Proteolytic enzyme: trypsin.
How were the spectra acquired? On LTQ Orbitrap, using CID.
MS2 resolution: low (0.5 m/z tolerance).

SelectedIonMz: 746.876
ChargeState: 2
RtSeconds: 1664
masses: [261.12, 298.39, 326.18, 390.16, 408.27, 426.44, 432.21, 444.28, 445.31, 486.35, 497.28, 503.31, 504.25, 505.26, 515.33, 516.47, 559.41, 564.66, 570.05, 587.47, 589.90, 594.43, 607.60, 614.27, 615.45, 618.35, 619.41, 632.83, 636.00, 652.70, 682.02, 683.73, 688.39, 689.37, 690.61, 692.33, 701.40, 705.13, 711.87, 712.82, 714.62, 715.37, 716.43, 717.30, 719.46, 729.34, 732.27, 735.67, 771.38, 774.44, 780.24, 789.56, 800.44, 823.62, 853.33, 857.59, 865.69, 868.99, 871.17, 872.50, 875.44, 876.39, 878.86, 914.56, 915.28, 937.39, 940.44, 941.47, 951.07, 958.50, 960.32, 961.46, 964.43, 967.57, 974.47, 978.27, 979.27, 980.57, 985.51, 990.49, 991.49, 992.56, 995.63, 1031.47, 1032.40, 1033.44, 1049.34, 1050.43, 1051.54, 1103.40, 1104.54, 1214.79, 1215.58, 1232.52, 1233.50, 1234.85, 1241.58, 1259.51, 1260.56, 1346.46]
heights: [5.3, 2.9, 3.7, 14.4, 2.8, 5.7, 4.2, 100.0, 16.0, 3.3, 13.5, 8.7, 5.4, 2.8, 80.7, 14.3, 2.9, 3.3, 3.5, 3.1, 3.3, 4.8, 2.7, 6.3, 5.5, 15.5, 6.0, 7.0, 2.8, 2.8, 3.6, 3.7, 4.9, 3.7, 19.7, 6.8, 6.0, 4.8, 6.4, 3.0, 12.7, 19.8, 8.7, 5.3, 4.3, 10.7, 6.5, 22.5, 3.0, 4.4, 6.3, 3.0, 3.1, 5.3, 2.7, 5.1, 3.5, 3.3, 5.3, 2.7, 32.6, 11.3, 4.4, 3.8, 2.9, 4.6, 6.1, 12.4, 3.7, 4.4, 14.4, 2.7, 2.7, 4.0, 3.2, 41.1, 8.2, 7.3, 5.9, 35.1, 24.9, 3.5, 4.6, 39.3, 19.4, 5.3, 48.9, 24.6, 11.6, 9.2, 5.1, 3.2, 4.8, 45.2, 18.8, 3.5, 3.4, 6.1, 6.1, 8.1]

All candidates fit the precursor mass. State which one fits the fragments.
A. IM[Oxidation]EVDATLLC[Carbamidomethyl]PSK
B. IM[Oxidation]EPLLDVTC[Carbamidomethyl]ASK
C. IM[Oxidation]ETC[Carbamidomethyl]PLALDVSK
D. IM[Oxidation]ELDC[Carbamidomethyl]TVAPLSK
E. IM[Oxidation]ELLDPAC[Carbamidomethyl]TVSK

Candidate D: IM[Oxidation]ELDC[Carbamidomethyl]TVAPLSK.

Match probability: 0.99
Matched peaks: b2 (261.12) | b3 (390.16) | y4 (444.28) | y4 13C (445.31) | y5-H2O (497.28) | b4 (503.31) | y5 (515.33) | y5 13C (516.47) | b5 (618.35) | b5 13C (619.41) | y12²⁺ (690.61) | y7 (715.37) | y7 13C (716.43) | y8 (875.44) | y8 13C (876.39) | b8-H2O (960.32) | b8-H2O 13C (961.46) | b8 (978.27) | b8 13C (979.27) | y9 (990.49) | y9 13C (991.49) | b9-H2O (1031.47) | b9-H2O 13C (1032.40) | b9 (1049.34) | b9 13C (1050.43) | y11-NH3 (1215.58) | y11 (1232.52) | y11 13C (1233.50) | b11-H2O (1241.58) | b11 (1259.51)